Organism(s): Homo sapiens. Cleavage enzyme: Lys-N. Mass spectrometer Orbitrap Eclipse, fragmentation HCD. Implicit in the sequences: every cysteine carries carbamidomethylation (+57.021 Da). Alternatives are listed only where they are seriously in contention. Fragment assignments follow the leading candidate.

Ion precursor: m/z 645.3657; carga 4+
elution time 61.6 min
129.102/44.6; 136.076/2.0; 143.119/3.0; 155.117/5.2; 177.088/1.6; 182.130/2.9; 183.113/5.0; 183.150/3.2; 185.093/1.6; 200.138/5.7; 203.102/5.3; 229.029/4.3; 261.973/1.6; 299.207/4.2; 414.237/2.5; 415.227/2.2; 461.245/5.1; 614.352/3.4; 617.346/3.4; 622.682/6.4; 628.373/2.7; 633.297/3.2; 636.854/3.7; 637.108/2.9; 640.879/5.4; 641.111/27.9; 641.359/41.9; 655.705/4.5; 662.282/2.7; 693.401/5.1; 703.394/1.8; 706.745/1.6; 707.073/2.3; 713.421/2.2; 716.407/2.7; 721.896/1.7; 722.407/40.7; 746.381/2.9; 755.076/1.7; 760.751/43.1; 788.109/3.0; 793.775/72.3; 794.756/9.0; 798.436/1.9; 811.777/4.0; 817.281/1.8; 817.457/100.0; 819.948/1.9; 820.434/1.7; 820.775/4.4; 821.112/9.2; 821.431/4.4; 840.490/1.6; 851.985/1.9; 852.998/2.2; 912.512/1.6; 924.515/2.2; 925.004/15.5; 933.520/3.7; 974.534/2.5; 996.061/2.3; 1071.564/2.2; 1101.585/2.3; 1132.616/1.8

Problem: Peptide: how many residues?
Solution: 24 residues in total.

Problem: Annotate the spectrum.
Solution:
177.088  y2 +TG
461.245  y4 +RQ
633.297  y6 +GD
746.381  y7 +I
1101.585  y10 +ELI
721.896  y13^2+ +GQR
933.520  y17^2+
622.682  y17^3+
655.705  y18^3+ +V
693.401  y19^3+ +L
722.407  y20^3+ +S
760.751  y21^3+ +D
793.775  y22^3+ +V
817.457  y23^3+ +A
200.138  b2 +KA
299.207  b3 +V
414.237  b4 +D
614.352  b6 +SL
713.421  b7 +V
706.745  b20^3+
819.948  y15-17^2+
924.515  y17-18^2+
925.004  y17-17^2+
974.534  y18-17^2+
182.130  b2-18
183.113  b2-17
851.985  b16-17^2+
641.111  parent-17^4+
641.359  parent-17^4+ isotope
707.073  b20^3+ isotope

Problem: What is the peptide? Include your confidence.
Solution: KAVDSLVPIGRGQRELIIGDRQTG (confidence 0.99)

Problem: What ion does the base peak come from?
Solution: The signal at m/z 817.457 is annotated y23^3+: the last 23 residues (AVDSLVPIGRGQRELIIGDRQTG), charge 3+.

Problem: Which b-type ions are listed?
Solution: b2, b3, b4, b6, b7 and b20.

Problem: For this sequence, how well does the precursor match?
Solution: Taking 645.3660 as the calculated m/z, the error equals -0.5 ppm.